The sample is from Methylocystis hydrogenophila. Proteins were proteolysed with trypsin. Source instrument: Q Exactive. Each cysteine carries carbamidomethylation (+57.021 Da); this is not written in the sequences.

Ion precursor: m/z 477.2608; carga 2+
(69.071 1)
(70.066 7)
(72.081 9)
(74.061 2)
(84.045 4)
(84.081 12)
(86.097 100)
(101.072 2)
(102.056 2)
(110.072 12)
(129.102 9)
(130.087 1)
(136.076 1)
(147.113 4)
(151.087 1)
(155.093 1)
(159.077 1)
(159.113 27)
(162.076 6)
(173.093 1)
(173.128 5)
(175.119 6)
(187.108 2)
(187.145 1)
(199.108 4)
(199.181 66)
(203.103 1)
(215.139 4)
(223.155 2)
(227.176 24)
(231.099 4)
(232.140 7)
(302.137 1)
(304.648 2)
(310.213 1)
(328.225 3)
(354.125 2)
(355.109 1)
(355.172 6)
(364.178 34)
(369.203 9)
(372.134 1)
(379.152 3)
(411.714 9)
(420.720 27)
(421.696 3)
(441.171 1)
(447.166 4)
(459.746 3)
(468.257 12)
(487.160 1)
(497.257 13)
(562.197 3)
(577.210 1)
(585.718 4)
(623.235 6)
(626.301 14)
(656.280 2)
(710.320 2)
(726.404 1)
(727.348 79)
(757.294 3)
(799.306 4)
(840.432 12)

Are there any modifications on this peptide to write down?
No modification to report.

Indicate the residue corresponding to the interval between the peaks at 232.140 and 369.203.
The gap amounts to 137.063; the matching residue is histidine (H) at residue mass 137.059.

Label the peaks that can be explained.
175.12  y1 +R
232.14  y2 +G
369.20  y3 +H
497.26  y4 +Q
626.30  y5 +E
727.35  y6 +T
364.18  y6^2
840.43  y7 +L
420.72  y7^2
227.18  b2 +IL
328.23  b3 +T
304.65  y5-18^2
710.32  y6-17
355.17  y6-18^2
411.71  y7-18^2
310.21  b3-18
199.18  a2
468.26  precursor-18^2
187.15  int. LT-28
203.10  int. TE-28
215.14  int. LT
231.10  int. TE
74.06  T immonium
84.05  E-18 immonium
86.10  L/I immonium
101.07  Q immonium
102.06  E immonium
110.07  H immonium

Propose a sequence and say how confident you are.
ILTEQHGR [99%]

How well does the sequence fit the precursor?
Theory gives m/z 477.2618; the error is then -2.1 ppm.

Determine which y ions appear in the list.
y1, y2, y3, y4, y5, y6 and y7.